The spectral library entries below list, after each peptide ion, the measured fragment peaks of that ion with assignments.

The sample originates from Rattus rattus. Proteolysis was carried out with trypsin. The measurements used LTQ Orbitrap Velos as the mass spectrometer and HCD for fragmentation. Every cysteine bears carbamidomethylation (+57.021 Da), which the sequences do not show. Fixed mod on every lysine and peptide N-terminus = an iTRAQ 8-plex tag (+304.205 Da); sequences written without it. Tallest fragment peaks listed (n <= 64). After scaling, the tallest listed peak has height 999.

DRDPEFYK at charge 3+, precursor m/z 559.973
102.055 112 E immonium
110.071 253
112.087 111 R-NH3 immonium
129.103 119
130.086 151
136.076 622 Y immonium
139.087 111
141.094 233
143.101 221
145.102 224
147.108 157
153.108 154
157.098 125
158.092 120
158.118 157
159.104 242
161.111 265
163.111 248
165.118 96
175.119 520
186.076 142
199.108 104
201.184 999
203.184 643
205.190 324
219.194 372
221.194 178
223.201 107
227.102 257
244.155 102
255.109 102
272.136 136
288.672 239 b(2) 2+
305.210 182 whole tag
310.195 557
346.186 790 b(3) 2+
374.171 142 internal PEF
404.279 133
418.294 129
420.236 654 b(1)
429.089 103
433.270 100
437.264 105
444.301 86
444.585 90
445.120 509
445.236 327
451.316 426 y(1)
459.233 374 b(5) 2+
518.770 148
532.767 94 b(6) 2+
576.338 91 b(2)
614.377 140 y(2)
619.380 109
631.335 125
674.338 653 b(3)-NH3
691.365 299 b(3)
703.339 88
813.484 173
816.423 231
889.466 138 a(5)
900.430 119 b(5)-NH3
917.460 216 b(5)
1036.537 129
Match confidence: 99%

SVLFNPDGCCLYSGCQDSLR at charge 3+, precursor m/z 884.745
102.490 52
133.043 245 C(cam) immonium
136.076 208 Y immonium
141.094 56
143.101 45
145.103 42
175.119 275 y(1)
178.064 57
201.184 76
213.087 184 internal PD
218.060 48 internal GC
219.195 53
246.127 129 internal CL-CO
262.119 62 internal FN
269.125 101
270.109 219 internal PDG
274.123 62 internal CL
287.081 57
287.136 120
288.203 52 y(2)
305.211 49 whole tag
321.069 43 internal CC
339.130 70
373.115 38
374.231 107
375.235 336 y(3)
390.143 41
392.242 252 b(1)
402.144 72
408.152 47
420.238 45
429.088 42
430.139 81 internal PDGC
445.120 219
447.165 64
451.315 50
463.316 84 a(2)
473.300 119 b(2)-H2O
490.263 86 y(4)
491.310 396 b(2)
499.160 39
530.783 81
559.296 44
576.400 67 a(3)
592.801 62
604.395 622 b(3)
618.322 84 y(5)
723.468 73 a(4)
751.463 464 b(4)
770.379 53
778.352 99 y(6)
820.484 39
835.374 394 y(7)
837.410 58
837.494 65
848.481 58 b(5)-NH3
865.507 999 b(5)
904.395 66 y(8)-H2O
905.386 53 y(8)-NH3
922.405 782 y(8)
1067.460 56 y(9)-H2O
1077.587 77 b(7)
1085.469 460 y(9)
1198.554 84 y(10)
Match confidence: 99%

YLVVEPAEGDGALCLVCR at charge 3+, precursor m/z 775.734
102.055 182 E immonium
112.087 38 R-NH3 immonium
128.005 34
131.118 42
133.043 87 C(cam) immonium
139.087 41
141.102 309 internal PA-CO
143.101 86
145.108 77
147.109 63
158.093 62 y(1)-NH3
169.097 342 internal PA
171.149 33
173.056 61 internal GD
175.119 251 y(1)
201.087 81 internal AE
201.184 80
203.184 45
219.194 87
221.193 47
229.118 81 internal VE
230.077 51 internal GDG
246.127 157 internal LC-CO
258.108 38 internal AEG
260.104 53 internal VC
274.122 212 internal LC
284.090 39
296.199 40
298.139 196 internal EPA
301.118 45 internal GDGA
304.223 37
305.208 112 whole tag
318.123 206 y(2)-NH3
335.150 209 y(2)
341.110 70
373.189 56 internal CLV
387.207 56 internal LCL
412.149 57
429.090 34
434.218 137 y(3)
440.278 208 a(1)
445.120 293
468.272 999 b(1)
470.187 98 internal PAEGD
527.206 58 internal PAEGDG
547.305 162 y(4)
553.361 153 a(2)
580.353 55
581.357 977 b(2)
652.428 129 a(3)
680.426 753 b(3)
707.333 300 y(5)
709.327 76 y(13) 2+
722.334 32
779.495 263 b(4)
820.415 198 y(6)
822.407 35
891.442 44 y(7)
908.535 354 b(5)
948.476 180 y(8)
1076.617 61 b(7)
1120.519 69 y(10)
1121.520 78 y(10) isotope
1122.539 63 y(10) 2nd isotope
Match confidence: 99%

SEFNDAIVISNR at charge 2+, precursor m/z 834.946
110.071 188
112.087 242 R-NH3 immonium
141.094 235
143.100 208
145.102 138
147.108 131
157.070 108
157.133 304
158.092 471 y(1)-NH3
159.104 190
161.111 228
163.111 209
175.119 999 y(1)
185.128 486
185.165 336
187.071 108
195.077 110
199.072 104
201.184 670
202.082 265
203.184 390
205.190 160
212.103 133
213.160 191
217.083 275
219.194 138
230.077 557
231.112 141
238.082 195
255.109 278
259.108 150
262.119 307
272.136 366 y(2)-NH3
275.106 293
284.087 135
284.197 248 internal AIV
289.162 138 y(2)
300.155 163 internal DAI
301.115 650 internal NDA
303.101 193
342.141 291
359.167 218 y(3)-NH3
360.119 151
373.149 148
374.231 417
376.194 232 y(3)
377.146 631 internal FND
392.241 285 b(1)
403.162 213
414.198 106 internal NDAI
429.087 141
431.155 153
445.120 823
445.240 113
448.183 127 internal FNDA
488.178 195
489.279 104 y(4)
493.289 144 a(2)
521.284 355 b(2)
588.349 128 y(5)
668.353 111 b(3)
772.464 162 y(7)
897.421 341 b(5)
968.459 116 b(6)
Match confidence: 99%

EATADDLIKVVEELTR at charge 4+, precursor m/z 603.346
141.094 14
143.101 17
145.107 12
147.109 12
175.119 30 y(1)
201.184 26
203.184 13
219.195 21
221.194 11
259.140 11 y(2)-NH3
302.100 16 internal ADD
305.209 25 whole tag
376.246 18
388.284 13
389.251 17 y(3)
429.089 151
434.252 65 b(1)
445.120 999
447.099 14
461.299 33
489.331 10
490.331 18
505.290 42 b(2)
518.293 29 y(4)
588.328 32 b(3)-H2O
606.334 34 b(3)
639.389 57 y(8) 2+
647.336 70 y(5)
677.383 11 b(4)
695.932 19 y(9) 2+
696.424 14 y(9) 2+ isotope
746.406 66 y(6)
783.448 18 b(9) 2+
792.392 16 b(5)
845.474 64 y(7)
907.425 107 b(6)
1020.514 41 b(7)
Match confidence: 99%

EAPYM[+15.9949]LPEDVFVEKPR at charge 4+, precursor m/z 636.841
136.076 50 Y immonium
141.094 44
143.101 32
145.108 42
147.109 40
169.134 36
175.119 44 y(1)
199.108 152 internal PE-CO
201.184 130
203.184 81
205.190 40
219.194 96
221.194 51
227.103 130 internal PE
233.130 126 internal PY-CO
245.077 32 internal ED
255.145 38 y(2)-NH3
261.124 72 internal PY
272.172 131 y(2)
301.675 217
305.210 52 whole tag
342.130 386 internal PED
352.738 37 y(3) 2+
408.158 161 internal PYM[+15.9949]
413.203 112
418.294 48
429.088 60
434.252 411 b(1)
441.198 103 internal PEDV
445.120 352
451.315 66
466.794 45 y(5) 2+
467.262 34
477.294 65 a(2)
487.280 37 b(2)-H2O
504.289 42
505.289 999 b(2)
507.287 59 y(10) 3+
510.273 29
540.328 134 y(6) 2+
547.335 41
560.271 42
588.267 42 internal PEDVF
589.862 139 y(7) 2+
602.342 71 b(3)
647.376 127 y(8) 2+
704.469 122 y(3)
711.897 102 y(9) 2+
733.400 71
737.410 114 a(4)
760.424 328 y(10) 2+
765.406 533 b(4)
816.966 37 y(11) 2+
833.512 190 y(4)
848.442 89 b(5)-CH4SO
858.004 27
858.502 31
912.441 196 b(5)
932.580 197 y(5)
1025.527 37 b(6)
1079.648 218 y(6)
1178.715 53 y(7)
1215.637 68
1293.749 46 y(8)
Match confidence: 90%